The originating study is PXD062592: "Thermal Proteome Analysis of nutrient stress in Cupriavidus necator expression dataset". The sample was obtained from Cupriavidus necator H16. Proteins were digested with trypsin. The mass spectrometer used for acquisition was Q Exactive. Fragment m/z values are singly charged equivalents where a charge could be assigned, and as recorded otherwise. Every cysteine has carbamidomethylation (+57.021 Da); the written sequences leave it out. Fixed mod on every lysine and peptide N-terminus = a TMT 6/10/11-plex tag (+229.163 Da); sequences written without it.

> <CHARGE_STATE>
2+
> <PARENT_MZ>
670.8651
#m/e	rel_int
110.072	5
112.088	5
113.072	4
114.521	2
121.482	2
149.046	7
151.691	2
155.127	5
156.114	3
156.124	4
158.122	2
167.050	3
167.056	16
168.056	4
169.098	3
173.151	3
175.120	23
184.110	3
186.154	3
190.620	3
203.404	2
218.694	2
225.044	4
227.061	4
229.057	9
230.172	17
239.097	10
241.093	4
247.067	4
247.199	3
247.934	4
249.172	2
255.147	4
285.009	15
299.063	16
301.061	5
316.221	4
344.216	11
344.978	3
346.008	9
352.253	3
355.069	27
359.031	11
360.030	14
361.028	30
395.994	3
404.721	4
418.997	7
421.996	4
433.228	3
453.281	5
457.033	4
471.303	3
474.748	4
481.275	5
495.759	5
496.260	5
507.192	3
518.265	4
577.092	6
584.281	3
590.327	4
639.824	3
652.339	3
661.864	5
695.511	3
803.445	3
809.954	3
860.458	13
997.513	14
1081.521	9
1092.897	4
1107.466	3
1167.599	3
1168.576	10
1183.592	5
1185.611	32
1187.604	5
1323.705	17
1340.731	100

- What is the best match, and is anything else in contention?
  NHGNVGGTSIR
Reliability: 0.99
Next best: -

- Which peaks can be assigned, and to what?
  1340.731 is precursor | 175.120 is y1 | 230.172 is tag ion | 997.513 is y10 | 860.458 is y9 | 344.216 is b1 | 110.072 is imm(H) | 453.281 is a2 | 112.088 is imm(R-17) | 661.864 is precursor-18^2+ | 481.275 is b2 | 316.221 is a1 | 590.327 is y6 | 474.748 is b8-18^2+ | 518.265 is b9-18^2+ | 404.721 is b6^2+ | 652.339 is b4 | 803.445 is y8 | 433.228 is b7^2+

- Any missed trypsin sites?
  No missed sites.

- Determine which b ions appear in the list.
  b1, b2, b4, b6 and b7.

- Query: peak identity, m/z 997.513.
  m/z 997.513: y10, the last 10 residues (HGNVGGTSIR), charge 1+.